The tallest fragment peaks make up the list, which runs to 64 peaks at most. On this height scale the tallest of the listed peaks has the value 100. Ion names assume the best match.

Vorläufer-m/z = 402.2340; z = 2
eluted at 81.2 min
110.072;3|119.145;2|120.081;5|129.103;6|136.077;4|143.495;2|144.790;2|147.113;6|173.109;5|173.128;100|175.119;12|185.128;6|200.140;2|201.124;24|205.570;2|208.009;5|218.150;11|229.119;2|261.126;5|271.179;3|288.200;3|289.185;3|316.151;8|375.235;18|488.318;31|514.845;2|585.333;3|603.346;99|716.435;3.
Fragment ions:
- a2, 173.128
- y1, 175.119
- b2, 201.124
- internal-LD, 229.119
- y2-NH3, 271.179
- y2, 288.200
- b3, 316.151
- y3, 375.235
- y4, 488.318
- y5-H2O, 585.333
- y5, 603.346
- y6, 716.435
Top candidate: SLDISIR
Estimated probability: 99%
Modified residues: none
Calculated mass: 802.4549 Da
Error: -1.8 ppm
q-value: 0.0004
Protein match: MIOREX complex component 5 (MRX5, P47007)
Protein's organism: Saccharomyces cerevisiae
Neutral mass: 802.453 Da
Order taken from the database: none

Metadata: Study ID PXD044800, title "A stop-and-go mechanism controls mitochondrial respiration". The sample originates from Saccharomyces cerevisiae. Proteins were cut into peptides with trypsin. The peptides were measured on Orbitrap Exploris 480.